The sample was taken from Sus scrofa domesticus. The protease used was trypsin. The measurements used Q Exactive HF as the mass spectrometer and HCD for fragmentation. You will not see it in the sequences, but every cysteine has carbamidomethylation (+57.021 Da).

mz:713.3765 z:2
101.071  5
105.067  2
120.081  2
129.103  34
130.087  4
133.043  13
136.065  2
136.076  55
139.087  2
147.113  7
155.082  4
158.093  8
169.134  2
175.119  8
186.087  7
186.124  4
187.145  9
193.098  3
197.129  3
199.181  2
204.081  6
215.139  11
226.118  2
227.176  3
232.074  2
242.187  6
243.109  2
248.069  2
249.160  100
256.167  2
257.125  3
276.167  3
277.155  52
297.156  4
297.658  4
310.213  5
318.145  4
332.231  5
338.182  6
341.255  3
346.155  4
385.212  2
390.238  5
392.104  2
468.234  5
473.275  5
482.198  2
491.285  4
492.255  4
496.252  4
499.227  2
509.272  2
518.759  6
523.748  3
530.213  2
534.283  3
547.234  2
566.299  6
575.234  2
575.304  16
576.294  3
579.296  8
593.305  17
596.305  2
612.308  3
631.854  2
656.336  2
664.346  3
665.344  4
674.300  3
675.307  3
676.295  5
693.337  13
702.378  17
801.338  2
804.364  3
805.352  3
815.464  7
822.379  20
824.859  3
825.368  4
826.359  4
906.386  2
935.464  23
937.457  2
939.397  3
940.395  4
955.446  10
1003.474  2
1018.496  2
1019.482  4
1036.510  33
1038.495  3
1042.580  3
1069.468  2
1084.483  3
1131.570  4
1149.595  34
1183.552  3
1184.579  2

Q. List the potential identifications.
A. YILTLENSCGKK
Probability correct: 0.99

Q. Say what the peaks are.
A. 129.10 is y1-H2O, 130.09 is y1-NH3, 133.04 is immonium C(cam), 136.08 is immonium Y, 147.11 is y1, 186.12 is int GK, 187.15 is int LT-CO, 197.13 is int LT-H2O, 199.18 is int IL-CO, 215.14 is int LT, 227.18 is int IL, 248.07 is int SC, 249.16 is a2, 277.16 is b2, 332.23 is y3, 346.16 is int CGK, 390.24 is b3, 468.23 is y8^2, 473.28 is b4-H2O, 491.29 is b4, 492.26 is y4, 518.76 is y9^2, 566.30 is y10-H2O^2, 575.30 is y10^2, 579.30 is y5, 693.34 is y6, 804.36 is y7-H2O, 805.35 is y7-NH3, 822.38 is y7, 935.46 is y8, 1018.50 is y9-H2O, 1019.48 is y9-NH3, 1036.51 is y9, 1131.57 is y10-H2O, 1149.60 is y10

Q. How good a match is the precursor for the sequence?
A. Since the calculated m/z is 713.3740, the error works out to +3.6 ppm.

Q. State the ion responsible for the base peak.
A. At m/z 249.160 the ion is a2, which denotes the first 2 residues (YI), charge 1+, minus CO.

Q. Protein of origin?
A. Titin (A0A480SN35), residues 14539 to 14550; number of other genes with the same peptide: 19.

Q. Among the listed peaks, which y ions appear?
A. y1, y3, y4, y5, y6, y7, y8, y9 and y10.